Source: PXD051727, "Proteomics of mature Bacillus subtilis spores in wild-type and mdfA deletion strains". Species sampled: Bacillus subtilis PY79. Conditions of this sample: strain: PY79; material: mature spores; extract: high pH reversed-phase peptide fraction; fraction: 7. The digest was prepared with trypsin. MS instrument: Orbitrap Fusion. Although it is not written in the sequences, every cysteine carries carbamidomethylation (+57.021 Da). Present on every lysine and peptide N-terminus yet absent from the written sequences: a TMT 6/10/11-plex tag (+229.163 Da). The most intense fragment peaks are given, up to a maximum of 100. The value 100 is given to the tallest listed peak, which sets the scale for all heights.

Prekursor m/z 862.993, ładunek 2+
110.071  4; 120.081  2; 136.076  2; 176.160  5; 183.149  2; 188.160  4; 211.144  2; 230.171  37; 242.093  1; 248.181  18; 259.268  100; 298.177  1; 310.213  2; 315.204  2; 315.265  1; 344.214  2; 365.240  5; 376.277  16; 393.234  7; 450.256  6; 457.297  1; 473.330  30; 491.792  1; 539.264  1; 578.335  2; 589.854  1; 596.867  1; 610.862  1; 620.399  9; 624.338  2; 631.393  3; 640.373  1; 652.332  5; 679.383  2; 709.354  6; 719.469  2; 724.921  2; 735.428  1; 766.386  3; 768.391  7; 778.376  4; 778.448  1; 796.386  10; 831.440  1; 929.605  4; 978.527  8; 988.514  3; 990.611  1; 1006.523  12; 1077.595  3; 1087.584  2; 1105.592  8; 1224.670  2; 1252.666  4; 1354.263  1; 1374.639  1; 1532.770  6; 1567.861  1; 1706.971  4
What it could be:
1. YGW(+15.99)GSPLVFPK (90%)
Elemental formula: C79[13C]8H127N15[15N]2O19
Calculated monoisotopic mass: 1723.9703 Da
Share of listed intensity explained: 52%
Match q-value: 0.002
Order not shown by the fragments: P6-L7
Peak assignments:
ion	m/z
y1	376.28
y2	473.33
y3	620.40
y4	719.47
y6	929.61
b1	393.23
b2	450.26
b3	652.33
b4	709.35
b5	796.39
b7	1006.52
b8	1105.59
b9	1252.67
b5-H2O	778.38
b7-H2O	988.51
b8-H2O	1087.58
a1	365.24
a3	624.34
a5	768.39
a7	978.53
a8	1077.60
a9	1224.67
SPL internal	298.18
PLV internal	310.21
Imm-F	120.08
Imm-Y	136.08
intact tag	230.17